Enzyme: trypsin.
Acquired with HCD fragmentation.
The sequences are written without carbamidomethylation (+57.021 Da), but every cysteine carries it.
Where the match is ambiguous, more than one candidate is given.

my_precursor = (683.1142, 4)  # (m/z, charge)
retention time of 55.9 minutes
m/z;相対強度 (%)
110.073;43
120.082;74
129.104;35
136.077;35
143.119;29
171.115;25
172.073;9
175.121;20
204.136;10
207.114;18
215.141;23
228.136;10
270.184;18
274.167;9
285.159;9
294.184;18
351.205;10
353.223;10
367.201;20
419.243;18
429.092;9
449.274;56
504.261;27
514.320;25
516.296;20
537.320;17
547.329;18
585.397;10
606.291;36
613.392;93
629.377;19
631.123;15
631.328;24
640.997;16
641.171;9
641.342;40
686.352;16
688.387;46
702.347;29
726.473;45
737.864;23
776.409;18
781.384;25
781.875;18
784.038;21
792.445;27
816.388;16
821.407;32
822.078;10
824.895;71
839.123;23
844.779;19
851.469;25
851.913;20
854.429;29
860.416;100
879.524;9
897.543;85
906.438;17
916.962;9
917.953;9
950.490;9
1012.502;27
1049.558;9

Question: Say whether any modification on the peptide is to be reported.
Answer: Yes, this peptide has deamidation on N15.

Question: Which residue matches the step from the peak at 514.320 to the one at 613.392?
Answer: For a gap of 99.072, the match is valine (V), with residue mass 99.068.

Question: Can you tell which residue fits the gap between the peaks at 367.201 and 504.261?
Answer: The peaks are 137.060 apart, matching histidine (H) with residue mass 137.059.

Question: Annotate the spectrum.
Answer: 110.073 is imm. H, 129.104 is y1-18, 136.077 is imm. Y, 143.119 is int GL-28, 171.115 is int GL, 172.073 is int NG, 204.136 is y2, 228.136 is int LN, 285.159 is int LNG, 367.201 is y3, 449.274 is b8^2, 504.261 is y4, 514.320 is b4, 585.397 is a5, 613.392 is b5, 702.347 is y12^2, 726.473 is b6, 737.864 is y13^2, 781.384 is y14^2, 816.388 is y15-17^2, 824.895 is y15^2, 860.416 is y16^2, 879.524 is b8-18, 897.543 is b8, 916.962 is y17^2, 1012.502 is y9

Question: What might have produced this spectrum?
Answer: {"RILMVLNGLASSAYN[Deamidated]ISHNAVHYGK": "95%"}

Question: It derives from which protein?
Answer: Carbohydrate sulfotransferase 9 (CHST9, Q7L1S5), residues 229 to 253.

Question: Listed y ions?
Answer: y2, y3, y4, y9, y12, y13, y14, y15, y16 and y17.

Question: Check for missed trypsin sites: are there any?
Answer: 1 found, after R1.